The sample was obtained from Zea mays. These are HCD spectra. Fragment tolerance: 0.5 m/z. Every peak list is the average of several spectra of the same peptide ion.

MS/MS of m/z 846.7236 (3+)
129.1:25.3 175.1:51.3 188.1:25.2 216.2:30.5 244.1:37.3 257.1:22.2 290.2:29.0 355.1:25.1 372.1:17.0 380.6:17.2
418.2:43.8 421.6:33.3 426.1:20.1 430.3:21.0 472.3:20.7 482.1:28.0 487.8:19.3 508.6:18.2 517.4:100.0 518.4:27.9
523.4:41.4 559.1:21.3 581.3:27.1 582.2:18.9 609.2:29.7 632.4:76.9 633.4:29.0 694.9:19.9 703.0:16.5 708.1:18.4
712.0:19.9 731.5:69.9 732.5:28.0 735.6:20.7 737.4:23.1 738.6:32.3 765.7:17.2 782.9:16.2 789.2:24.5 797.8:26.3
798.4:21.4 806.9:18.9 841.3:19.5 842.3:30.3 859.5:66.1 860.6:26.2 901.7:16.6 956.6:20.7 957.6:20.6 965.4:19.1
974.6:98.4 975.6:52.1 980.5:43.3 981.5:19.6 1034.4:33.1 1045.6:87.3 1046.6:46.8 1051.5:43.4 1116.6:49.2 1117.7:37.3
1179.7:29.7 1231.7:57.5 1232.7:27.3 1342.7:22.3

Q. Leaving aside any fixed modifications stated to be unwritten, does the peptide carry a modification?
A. None.

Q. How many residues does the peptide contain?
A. Peptide length = 23 residues.

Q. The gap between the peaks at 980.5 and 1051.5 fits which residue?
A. The gap amounts to 71.0; the matching residue is alanine (A) at residue mass 71.0.

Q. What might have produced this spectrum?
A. NTQQHQGGEAQQDAADQVDVKDR - 0.99

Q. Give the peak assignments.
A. 175.1 is y1 | 290.2 is y2 | 418.2 is y3 | 517.4 is y4 | 632.4 is y5 | 731.5 is y6 | 859.5 is y7 | 430.3 is y7^2 | 974.6 is y8 | 487.8 is y8^2 | 1045.6 is y9 | 523.4 is y9^2 | 1116.6 is y10 | 559.1 is y10^2 | 1231.7 is y11 | 901.7 is y17^2 | 965.4 is y18^2 | 216.2 is b2 | 472.3 is b4 | 609.2 is b5 | 737.4 is b6 | 980.5 is b9 | 1051.5 is b10 | 1179.7 is b11 | 712.0 is b13^2 | 782.9 is b15^2 | 1342.7 is y12-NH3 | 735.6 is y13-H2O^2 | 703.0 is b13-H2O^2 | 738.6 is b14-H2O^2 | 188.1 is a2 | 581.3 is a5 or b11-H2O^2 | 956.6 is y8-H2O or y18-H2O^2 | 518.4 is y4 13C | 633.4 is y5 13C | 732.5 is y6 13C | 860.6 is y7 13C | 975.6 is y8 13C | 981.5 is b9 13C | 1046.6 is y9 13C | 1117.7 is y10 13C | 1232.7 is y11 13C

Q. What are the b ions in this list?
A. b2, b4, b5, b6, b9, b10, b11, b13 and b15.

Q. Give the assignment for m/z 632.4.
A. m/z 632.4 represents y5, namely the last 5 residues (DVKDR), charge 1+.